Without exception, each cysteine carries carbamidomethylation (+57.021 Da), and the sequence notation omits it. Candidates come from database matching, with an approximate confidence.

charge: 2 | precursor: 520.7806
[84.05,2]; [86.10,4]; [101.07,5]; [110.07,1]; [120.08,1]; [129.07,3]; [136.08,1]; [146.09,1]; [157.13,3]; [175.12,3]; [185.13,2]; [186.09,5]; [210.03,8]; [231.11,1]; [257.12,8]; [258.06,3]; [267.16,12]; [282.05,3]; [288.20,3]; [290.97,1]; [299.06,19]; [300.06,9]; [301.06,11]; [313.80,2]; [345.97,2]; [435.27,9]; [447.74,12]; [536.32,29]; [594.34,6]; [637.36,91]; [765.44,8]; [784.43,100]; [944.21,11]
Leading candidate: AGQFTTFIR
Conf.: confident
Mods: none
Elemental formula: C48H73N13O13
Calculated mass: 1039.5451 Da
Bond coverage: 7 of 8
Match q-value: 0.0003
Neutral mass: 1039.547 Da
Fragment assignments: imm(Q-NH3) = 84.05; imm(L/I) = 86.10; a2 = 101.07; imm(F) = 120.08; b2 = 129.07; y1 = 175.12; int GQ = 186.09; b3 = 257.12; y2 = 288.20; y3 = 435.27; y7-H2O^2 = 447.74; y4 = 536.32; y5 = 637.36; y6 = 784.43

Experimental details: Digestion of the proteins employed trypsin. Source instrument: Q Exactive.